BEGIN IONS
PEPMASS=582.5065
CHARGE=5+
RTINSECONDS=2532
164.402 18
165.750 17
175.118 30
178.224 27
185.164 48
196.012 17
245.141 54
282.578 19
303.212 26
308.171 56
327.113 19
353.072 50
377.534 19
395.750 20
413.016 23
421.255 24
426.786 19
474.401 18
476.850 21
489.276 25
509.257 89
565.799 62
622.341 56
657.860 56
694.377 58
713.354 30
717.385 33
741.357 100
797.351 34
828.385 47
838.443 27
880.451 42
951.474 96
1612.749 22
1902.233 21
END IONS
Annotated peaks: 175.118 (y1), 303.212 (y2), 489.276 (y4), 245.141 (y4^2+), 717.385 (y6), 880.451 (y7), 509.257 (y8^2+), 565.799 (y9^2+), 377.534 (y9^3+), 622.341 (y10^2+), 657.860 (y11^2+), 694.377 (y18^3+), 308.171 (b3), 421.255 (b4), 713.354 (b6), 828.385 (b7), 741.357 (b13^2+)
Assignment: VAHIEYDPNRTANIALLHYLDGEKR
Reliability: 99%
Elemental formula: C129H202N38O39; Precursor error: -1.0 ppm; Cleavages seen: 14 of 24; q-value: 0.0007; Protein's organism: Mycolicibacterium smegmatis; Stretches of unproven order: V1-H3, E5-Y6, P8-N13, L20-D21, G22-E23

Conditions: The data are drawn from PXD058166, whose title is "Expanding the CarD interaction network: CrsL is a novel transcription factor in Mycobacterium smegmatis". organism=Mycolicibacterium smegmatis. Sample details: material: cells; genotype: wild type (untagged); time: exponential phase (6 h); medium: Middlebrook 7H9 with 0.2% glycerol and 0.05% Tween 80; extract: anti-FLAG immunoprecipitation eluate. enzyme=trypsin. How were the spectra acquired? On Orbitrap Fusion Lumos, using HCD.